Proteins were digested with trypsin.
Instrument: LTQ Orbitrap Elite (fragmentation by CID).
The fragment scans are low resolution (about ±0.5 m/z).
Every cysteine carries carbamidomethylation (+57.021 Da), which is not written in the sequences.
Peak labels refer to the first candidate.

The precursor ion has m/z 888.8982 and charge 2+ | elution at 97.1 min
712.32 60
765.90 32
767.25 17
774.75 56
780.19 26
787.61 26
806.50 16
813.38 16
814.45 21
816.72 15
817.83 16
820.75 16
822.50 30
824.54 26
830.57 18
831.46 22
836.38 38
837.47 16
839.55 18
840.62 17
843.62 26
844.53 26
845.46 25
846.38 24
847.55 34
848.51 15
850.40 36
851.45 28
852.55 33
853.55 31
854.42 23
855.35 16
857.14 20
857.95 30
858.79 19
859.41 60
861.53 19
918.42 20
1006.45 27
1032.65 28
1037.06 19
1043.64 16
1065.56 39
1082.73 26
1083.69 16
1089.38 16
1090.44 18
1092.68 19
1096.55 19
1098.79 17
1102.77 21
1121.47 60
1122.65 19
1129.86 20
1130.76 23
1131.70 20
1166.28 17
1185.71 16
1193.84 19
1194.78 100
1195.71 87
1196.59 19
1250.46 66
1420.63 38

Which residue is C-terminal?
Lysine, K.

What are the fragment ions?
y6 = 712.32, y7 = 859.41, y8 = 1006.45, y9 = 1121.47, y10 = 1250.46, y12 = 1420.63, y13(2+) = 774.75, y14(2+) = 831.46, b8 = 918.42, b9 = 1065.56, y9 iso1 = 1122.65

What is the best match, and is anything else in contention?
DIQGLEDFFGDMDFK
Assignment confidence: strong

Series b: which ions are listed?
b8 and b9.

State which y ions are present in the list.
y6, y7, y8, y9, y10, y12, y13 and y14.

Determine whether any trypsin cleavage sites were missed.
Zero.